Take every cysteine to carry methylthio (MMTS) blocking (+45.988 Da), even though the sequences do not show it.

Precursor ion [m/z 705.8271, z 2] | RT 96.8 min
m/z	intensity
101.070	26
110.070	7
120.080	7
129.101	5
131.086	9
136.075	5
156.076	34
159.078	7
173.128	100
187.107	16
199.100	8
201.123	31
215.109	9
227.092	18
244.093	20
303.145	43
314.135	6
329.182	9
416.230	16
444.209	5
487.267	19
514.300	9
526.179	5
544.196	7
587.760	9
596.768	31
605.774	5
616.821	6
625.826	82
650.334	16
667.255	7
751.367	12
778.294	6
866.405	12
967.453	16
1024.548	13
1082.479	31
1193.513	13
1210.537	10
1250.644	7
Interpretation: SLQDTDTYAIFH 0.99
Formula: C63H91N15O22
Error: -4.7 ppm
Bond coverage: 9 of 11
Organism: Heligmosomoides polygyrus
Residues the ladder does not order: S1-L2, D6-T7
Peak labels: y1 156.076, y2 303.145, y3 416.230, y4 487.267, y5 650.334, y7 866.405, y8 967.453, y9 1082.479, y10 1210.537, y10^2 605.774, b2 201.123, b3 329.182, b4 444.209, y10-17 1193.513, y10-18^2 596.768, a2 173.128, int(QD) 244.093, immonium Q 101.070, immonium H 110.070, immonium F 120.080, immonium Y 136.075

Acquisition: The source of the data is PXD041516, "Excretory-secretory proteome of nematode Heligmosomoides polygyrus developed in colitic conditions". The sample was prepared from Heligmosomoides polygyrus bakeri. L4 larvae collected 6 days post infection, cultured in vitro by sex; excretory-secretory proteins trypsin digested; LC-MS/MS on LTQ Orbitrap Elite (HCD); Mascot search against NCBInr Nematoda. Conditions of this sample: material: excretory-secretory products; time: L4 stage (6 days post infection). Proteins were digested with trypsin. The measurements were made on LTQ Orbitrap Elite.